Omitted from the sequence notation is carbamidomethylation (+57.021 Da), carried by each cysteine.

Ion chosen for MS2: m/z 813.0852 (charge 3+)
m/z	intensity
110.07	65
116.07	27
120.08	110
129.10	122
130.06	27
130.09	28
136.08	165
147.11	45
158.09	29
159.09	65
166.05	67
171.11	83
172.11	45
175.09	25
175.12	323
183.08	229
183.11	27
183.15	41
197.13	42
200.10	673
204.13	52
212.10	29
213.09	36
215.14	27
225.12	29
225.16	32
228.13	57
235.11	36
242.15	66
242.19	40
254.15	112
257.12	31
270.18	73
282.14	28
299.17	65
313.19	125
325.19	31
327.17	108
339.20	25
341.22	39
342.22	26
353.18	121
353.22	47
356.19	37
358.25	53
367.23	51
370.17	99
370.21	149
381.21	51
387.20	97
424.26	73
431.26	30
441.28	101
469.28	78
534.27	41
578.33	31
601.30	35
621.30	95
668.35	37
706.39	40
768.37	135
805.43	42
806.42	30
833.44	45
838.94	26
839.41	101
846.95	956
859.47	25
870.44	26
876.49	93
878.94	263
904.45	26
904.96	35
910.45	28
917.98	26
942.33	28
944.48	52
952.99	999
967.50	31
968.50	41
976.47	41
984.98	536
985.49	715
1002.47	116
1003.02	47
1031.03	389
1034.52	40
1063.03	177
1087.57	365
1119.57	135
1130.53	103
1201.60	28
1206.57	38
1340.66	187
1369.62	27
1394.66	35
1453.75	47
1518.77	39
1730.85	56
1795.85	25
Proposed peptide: AQLGVPDM[Oxidation]RLPIQYAFSFPDR 99%
Modifications: oxidation on M8 | Formula: C111H169N29O31S | Theoretical neutral mass: 2436.2260 Da | Precursor mass error: +3.2 ppm | Explained intensity: 79% | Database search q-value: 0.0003
Assigned peaks: 120.08 [immonium F], 136.08 [immonium Y], 158.09 [y1-NH3], 171.11 [internal LG], 172.11 [a2], 175.12 [y1], 183.08 [b2-NH3], 197.13 [internal VP], 200.10 [b2], 213.09 [internal PD], 235.11 [internal YA], 242.15 [internal QL], 254.15 [internal GVP], 270.18 [internal LGV], 299.17 [internal QLG], 313.19 [b3], 339.20 [internal PIQ], 342.22 [a4], 353.18 [b4-NH3], 367.23 [internal LGVP], 370.17 [y3-NH3], 370.21 [b4], 387.20 [y3], 441.28 [a5], 469.28 [b5], 534.27 [y4], 621.30 [y5], 768.37 [y6], 805.43 [y13^2], 839.41 [y7], 846.95 [y14-CH4SO^2], 870.44 [y14-NH3^2], 878.94 [y14^2], 952.99 [y16-CH4SO^2], 976.47 [y16-NH3^2], 984.98 [y16^2], 985.49 [y16^2 13C], 1002.47 [y8], 1031.03 [y18-CH4SO^2], 1034.52 [y17^2], 1063.03 [y18^2], 1087.57 [y19-CH4SO^2], 1119.57 [y19^2], 1130.53 [y9], 1340.66 [y11], 1453.75 [y12]

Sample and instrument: Species sampled: Prevotella intermedia ATCC 25611 = DSM 20706. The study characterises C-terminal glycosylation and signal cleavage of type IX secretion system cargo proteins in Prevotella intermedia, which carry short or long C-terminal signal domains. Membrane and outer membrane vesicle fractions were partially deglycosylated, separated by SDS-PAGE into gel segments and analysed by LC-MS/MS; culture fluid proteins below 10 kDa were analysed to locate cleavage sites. Experimental condition: strain: ATCC 25611; medium: brain-heart infusion and tryptic soy broth with hemin, vitamin K and cysteine; time: 24 h growth. Proteolysis: trypsin. The mass spectrometer was Orbitrap Fusion Lumos.